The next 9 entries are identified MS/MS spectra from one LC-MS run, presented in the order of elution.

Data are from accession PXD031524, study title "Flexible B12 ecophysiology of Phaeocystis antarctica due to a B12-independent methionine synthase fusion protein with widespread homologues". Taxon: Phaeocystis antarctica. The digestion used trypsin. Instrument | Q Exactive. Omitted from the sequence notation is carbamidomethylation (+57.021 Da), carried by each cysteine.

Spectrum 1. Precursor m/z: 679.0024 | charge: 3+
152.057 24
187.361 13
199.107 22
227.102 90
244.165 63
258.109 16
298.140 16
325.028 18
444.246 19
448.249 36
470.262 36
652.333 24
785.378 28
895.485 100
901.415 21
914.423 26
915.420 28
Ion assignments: 244.165 is y2 +PK, 470.262 is y4 +PE, 895.485 is y8, 448.249 is y8^2+, 785.378 is b8, 914.423 is b9 +E, 199.107 is internal EP-CO, 227.102 is internal EP, 298.140 is internal PEA, 652.333 is internal PEPEAK, 915.420 is b9 M+1
Proposed peptides:
1. AKEENGGVEPEPEAKPEPK	probable, 90%
Mods: none | Elemental formula: C87H139N23O33 | Calculated mass: 2033.9906 Da | Bond coverage: 5 of 18 | Protein: Uncharacterized protein (PANT1444_LOCUS154, A0A7S0H509) | Organism: Phaeocystis antarctica | Residues whose order the peaks leave open: A1-V8, P10-E11, P12-K15, P16-E17, P18-K19

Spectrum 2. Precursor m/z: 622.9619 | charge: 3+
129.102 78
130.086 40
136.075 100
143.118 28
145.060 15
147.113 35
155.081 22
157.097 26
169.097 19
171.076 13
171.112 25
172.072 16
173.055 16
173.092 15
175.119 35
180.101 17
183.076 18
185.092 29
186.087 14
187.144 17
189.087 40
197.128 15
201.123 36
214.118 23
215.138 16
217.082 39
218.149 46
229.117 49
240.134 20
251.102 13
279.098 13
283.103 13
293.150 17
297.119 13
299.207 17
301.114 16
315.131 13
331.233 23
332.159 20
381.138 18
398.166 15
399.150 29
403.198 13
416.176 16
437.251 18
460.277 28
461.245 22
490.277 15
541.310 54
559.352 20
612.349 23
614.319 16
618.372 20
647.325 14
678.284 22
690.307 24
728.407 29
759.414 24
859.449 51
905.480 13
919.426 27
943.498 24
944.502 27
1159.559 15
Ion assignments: 175.119 is y1 +R, 490.277 is y4 +PFA, 618.372 is y5 +K, 905.480 is y8 +ATD, 647.325 is y12^2+, 217.082 is b2 +SE, 189.087 is a2
Proposed peptides:
1. SEEEVTASEATDKPFAR	probable, 90%
Mods: none | Elemental formula: C78H123N21O32 | Calculated mass: 1865.8643 Da | Bond coverage: 6 of 16 | Protein: aspartate--tRNA ligase (PANT1444_LOCUS3947, A0A7S0E5Z4) | Organism: Phaeocystis antarctica | Residues whose order the peaks leave open: S1-E2, E3-V5, T6-E9, A10-D12, P14-A16

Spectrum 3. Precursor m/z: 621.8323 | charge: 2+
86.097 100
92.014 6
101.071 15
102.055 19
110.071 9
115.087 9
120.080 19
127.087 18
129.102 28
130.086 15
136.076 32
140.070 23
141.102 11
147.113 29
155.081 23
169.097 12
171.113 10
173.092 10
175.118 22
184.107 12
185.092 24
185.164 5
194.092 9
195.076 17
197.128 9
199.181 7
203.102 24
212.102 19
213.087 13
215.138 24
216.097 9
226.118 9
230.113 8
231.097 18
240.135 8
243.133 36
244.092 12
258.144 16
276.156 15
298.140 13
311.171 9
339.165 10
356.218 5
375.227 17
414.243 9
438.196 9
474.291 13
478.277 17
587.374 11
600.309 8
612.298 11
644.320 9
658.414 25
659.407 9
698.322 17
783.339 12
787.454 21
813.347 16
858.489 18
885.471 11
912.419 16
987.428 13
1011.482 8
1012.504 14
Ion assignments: 147.113 is y1 +K, 276.156 is y2 +E, 375.227 is y3 +V, 474.291 is y4 +V, 587.374 is y5 +L, 658.414 is y6 +A, 787.454 is y7 +E, 858.489 is y8 +A, 478.277 is y9^2+ +P, 231.097 is b2 +ET, 129.102 is y1-H2O, 130.086 is y1-NH3, 258.144 is y2-H2O, 213.087 is b2-H2O, 438.196 is b5-H2O, 102.055 is a1, 203.102 is a2, 226.118 is internal GPA, 298.140 is internal PAE, 86.097 is imm L/I
Proposed peptides:
1. ETGPAEALVVEK	secure, 99%
Mods: none | Elemental formula: C54H91N13O20 | Calculated mass: 1241.6503 Da | Bond coverage: 10 of 11 | Protein: 4-hydroxy-4-methyl-2-oxoglutarate aldolase (PANT1444_LOCUS11995, A0A7S0EUQ9) | Organism: Phaeocystis antarctica | Residues whose order the peaks leave open: E1-T2

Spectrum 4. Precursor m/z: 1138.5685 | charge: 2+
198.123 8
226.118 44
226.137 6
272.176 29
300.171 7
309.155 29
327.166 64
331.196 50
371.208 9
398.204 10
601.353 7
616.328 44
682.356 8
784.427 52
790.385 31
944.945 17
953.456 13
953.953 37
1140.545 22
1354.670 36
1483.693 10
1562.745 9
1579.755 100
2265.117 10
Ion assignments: 331.196 is y3 +PSK, 616.328 is y6 +PST, 784.427 is y8 +PA, 1354.670 is y14, 1579.755 is y17 +PGA, 790.385 is y17^2+, 953.456 is y20^2+ +PQT, 300.171 is b2 +WI, 371.208 is b3 +A, 1562.745 is y17-NH3, 944.945 is y20-NH3^2+, 272.176 is a2, 198.123 is internal PQ-CO, 226.118 is internal PQ, 309.155 is internal PQT-H2O, 327.166 is internal PQT, 398.204 is internal APQT
Proposed peptides:
1. WIAPQTPGAGGTPEEPAPSTPSK	probable, 90%
Mods: none | Elemental formula: C101H154N26O34 | Calculated mass: 2275.1121 Da | Bond coverage: 7 of 22 | Protein: PCI domain-containing protein (PANT1444_LOCUS991, A0A7S0DX25) | Organism: Phaeocystis antarctica | Residues whose order the peaks leave open: W1-I2, P4-T6, P7-A9, G10-E15, P16-A17, P18-T20, P21-K23

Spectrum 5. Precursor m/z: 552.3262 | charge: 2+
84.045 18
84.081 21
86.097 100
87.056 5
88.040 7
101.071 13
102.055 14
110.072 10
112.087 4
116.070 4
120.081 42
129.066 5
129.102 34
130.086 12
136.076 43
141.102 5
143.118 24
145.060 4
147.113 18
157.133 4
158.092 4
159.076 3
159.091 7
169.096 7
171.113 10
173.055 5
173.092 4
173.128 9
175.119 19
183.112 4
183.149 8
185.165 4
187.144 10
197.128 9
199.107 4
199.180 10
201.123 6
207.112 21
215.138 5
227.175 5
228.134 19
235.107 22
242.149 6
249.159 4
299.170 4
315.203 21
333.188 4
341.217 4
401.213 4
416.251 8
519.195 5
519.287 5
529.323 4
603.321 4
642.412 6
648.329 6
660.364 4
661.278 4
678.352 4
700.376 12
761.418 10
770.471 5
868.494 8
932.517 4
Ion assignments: 147.113 is y1 +K, 315.203 is y3 +PA, 416.251 is y4 +T, 642.412 is y6 +LL, 770.471 is y7 +Q, 235.107 is b2 +YA, 129.102 is y1-H2O, 130.086 is y1-NH3, 201.123 is y2-NH3, 868.494 is b8-H2O, 207.112 is a2, 299.170 is internal AVQ, 341.217 is internal VQL, 84.045 is imm Q-NH3, 84.081 is imm K-NH3, 86.097 is imm L/I, 101.071 is imm Q, 136.076 is imm Y
Proposed peptides:
1. YAVQLLTPAK	secure, 99%
Mods: none | Elemental formula: C52H86N12O14 | Calculated mass: 1102.6386 Da | Bond coverage: 6 of 9 | Protein: RuvB-like helicase (PANT1444_LOCUS12995, A0A7S0HSJ1) | Organism: Phaeocystis antarctica | Residues whose order the peaks leave open: Y1-A2, P8-A9

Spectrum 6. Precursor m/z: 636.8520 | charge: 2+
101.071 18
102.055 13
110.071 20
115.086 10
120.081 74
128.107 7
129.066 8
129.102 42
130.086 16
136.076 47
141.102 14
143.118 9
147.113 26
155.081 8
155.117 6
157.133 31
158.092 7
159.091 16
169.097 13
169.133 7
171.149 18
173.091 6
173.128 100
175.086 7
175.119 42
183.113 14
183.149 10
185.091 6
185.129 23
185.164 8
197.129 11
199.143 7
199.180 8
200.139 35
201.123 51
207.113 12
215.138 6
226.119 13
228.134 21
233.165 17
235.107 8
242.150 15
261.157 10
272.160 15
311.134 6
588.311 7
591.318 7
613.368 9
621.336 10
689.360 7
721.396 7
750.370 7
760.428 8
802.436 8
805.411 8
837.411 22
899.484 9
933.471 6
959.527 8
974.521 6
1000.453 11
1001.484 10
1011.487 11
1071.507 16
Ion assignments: 147.113 is y1 +K, 588.311 is y5, 689.360 is y6 +T, 802.436 is y7 +I, 974.521 is y9 +TA, 228.134 is b2 +NI, 129.102 is y1-H2O, 130.086 is y1-NH3, 200.139 is a2, 159.091 is imm W
Proposed peptides:
1. NIATAITPSAWK	probable, 90%
Mods: none | Elemental formula: C58H93N15O17 | Calculated mass: 1271.6874 Da | Bond coverage: 6 of 11 | Protein: AB hydrolase-1 domain-containing protein (PANT1444_LOCUS14426, A0A7S0HTZ8) | Organism: Phaeocystis antarctica | Residues whose order the peaks leave open: N1-I2, T4-A5, P8-W11
Looks chimeric with: SIAYSEFLADR [z=2] - 175.119 is y1, 201.123 is b2, 272.160 is b3, 621.336 is y5, 750.370 is y6, 837.411 is y7, 1071.507 is y9

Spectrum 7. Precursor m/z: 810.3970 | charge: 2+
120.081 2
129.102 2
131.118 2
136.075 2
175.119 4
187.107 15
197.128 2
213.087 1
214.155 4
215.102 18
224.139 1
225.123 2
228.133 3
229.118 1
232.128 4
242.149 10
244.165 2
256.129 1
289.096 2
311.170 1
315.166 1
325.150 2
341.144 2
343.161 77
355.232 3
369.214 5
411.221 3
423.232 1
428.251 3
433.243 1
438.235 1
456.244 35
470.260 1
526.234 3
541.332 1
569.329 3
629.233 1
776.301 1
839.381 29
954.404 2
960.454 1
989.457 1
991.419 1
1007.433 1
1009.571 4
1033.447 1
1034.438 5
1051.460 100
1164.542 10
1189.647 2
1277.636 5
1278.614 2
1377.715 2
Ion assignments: 175.119 is y1 +R, 423.232 is y3 +FT, 839.381 is y7, 954.404 is y8 +D, 1051.460 is y9 +P, 526.234 is y9^2+, 1164.542 is y10 +I, 1277.636 is y11 +L, 215.102 is b2 +DV, 343.161 is b3 +Q, 456.244 is b4 +L, 569.329 is b5 +I, 1033.447 is y9-H2O, 1034.438 is y9-NH3, 325.150 is b3-H2O, 438.235 is b4-H2O, 187.107 is a2, 315.166 is a3, 428.251 is a4, 541.332 is a5, 213.087 is internal PD, 214.155 is internal QL-CO, 228.133 is internal VQ, 242.149 is internal QL, 289.096 is internal CQ, 341.144 is internal PDGA, 355.232 is internal QLI, 629.233 is internal PDGACQ, 120.081 is imm F
Proposed peptides:
1. DVQLIPDGACQFTR	secure, 99%
Mods: only the fixed ones | Elemental formula: C69H110N20O23S | Calculated mass: 1618.7773 Da | Bond coverage: 8 of 13 | Protein: Thioredoxin domain-containing protein (PANT1444_LOCUS19807, A0A7S0NEU8) | Organism: Phaeocystis antarctica | Residues whose order the peaks leave open: D1-V2, G8-Q11, F12-T13

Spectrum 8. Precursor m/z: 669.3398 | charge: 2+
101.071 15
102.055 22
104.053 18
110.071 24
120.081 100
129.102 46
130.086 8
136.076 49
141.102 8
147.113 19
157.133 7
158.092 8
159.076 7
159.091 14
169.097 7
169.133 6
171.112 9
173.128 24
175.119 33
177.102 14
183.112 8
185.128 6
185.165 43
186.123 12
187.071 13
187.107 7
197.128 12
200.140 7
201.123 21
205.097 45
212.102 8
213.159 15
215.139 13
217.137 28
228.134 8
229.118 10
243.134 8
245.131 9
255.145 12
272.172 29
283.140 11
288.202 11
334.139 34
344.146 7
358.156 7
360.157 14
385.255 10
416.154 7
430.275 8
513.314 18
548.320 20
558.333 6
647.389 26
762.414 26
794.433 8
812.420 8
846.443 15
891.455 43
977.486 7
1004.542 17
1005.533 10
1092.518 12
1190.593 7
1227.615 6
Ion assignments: 175.119 is y1 +R, 272.172 is y2 +P, 385.255 is y3 +L, 548.320 is y4 +Y, 647.389 is y5 +V, 762.414 is y6 +D, 891.455 is y7 +E, 1004.542 is y8 +I, 1190.593 is y10 +GE, 205.097 is b2 +FG, 334.139 is b3 +E, 158.092 is y1-NH3, 255.145 is y2-NH3, 177.102 is a2, 159.076 is internal GE-CO, 187.071 is internal GE, 215.139 is internal EI-CO, 243.134 is internal EI, 344.146 is internal EDV, 102.055 is imm E, 120.081 is imm F, 136.076 is imm Y
Proposed peptides:
1. FGEIEDVYLPR	secure, 99%
Mods: none | Elemental formula: C62H92N14O19 | Calculated mass: 1336.6663 Da | Bond coverage: 10 of 10 | Protein: RRM domain-containing protein (PANT1444_LOCUS6416, A0A7S0EEQ3) | Organism: Phaeocystis antarctica | Residues whose order the peaks leave open: none

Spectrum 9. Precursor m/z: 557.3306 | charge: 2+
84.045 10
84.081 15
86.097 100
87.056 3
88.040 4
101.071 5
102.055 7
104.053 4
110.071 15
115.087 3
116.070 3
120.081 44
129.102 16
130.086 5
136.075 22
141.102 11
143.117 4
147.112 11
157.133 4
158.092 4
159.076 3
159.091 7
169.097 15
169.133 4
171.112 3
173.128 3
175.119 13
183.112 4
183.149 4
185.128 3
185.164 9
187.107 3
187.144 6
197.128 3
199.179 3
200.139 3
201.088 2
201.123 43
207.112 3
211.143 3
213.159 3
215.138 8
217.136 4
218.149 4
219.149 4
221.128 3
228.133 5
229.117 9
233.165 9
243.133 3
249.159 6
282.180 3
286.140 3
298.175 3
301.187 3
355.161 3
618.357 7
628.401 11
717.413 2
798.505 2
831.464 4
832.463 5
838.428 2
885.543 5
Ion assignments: 147.112 is y1 +K, 218.149 is y2 +A, 628.401 is y6, 798.505 is y8 +GL, 885.543 is y9 +S, 229.117 is b2 +DL, 129.102 is y1-H2O, 130.086 is y1-NH3, 200.139 is y2-H2O, 355.161 is b4-H2O, 88.040 is a1, 201.123 is a2, 298.175 is internal PLS, 84.081 is imm K-NH3, 86.097 is imm L/I
Proposed peptides:
1. DLSGLPLSLAK	secure, 99%
Mods: none | Elemental formula: C50H88N12O16 | Calculated mass: 1112.6441 Da | Bond coverage: 5 of 10 | Protein: NADH dehydrogenase [ubiquinone] flavoprotein 2, mitochondrial (PANT1444_LOCUS21724, A0A7S0I648) | Organism: Phaeocystis antarctica | Residues whose order the peaks leave open: D1-L2, G4-L5, P6-L9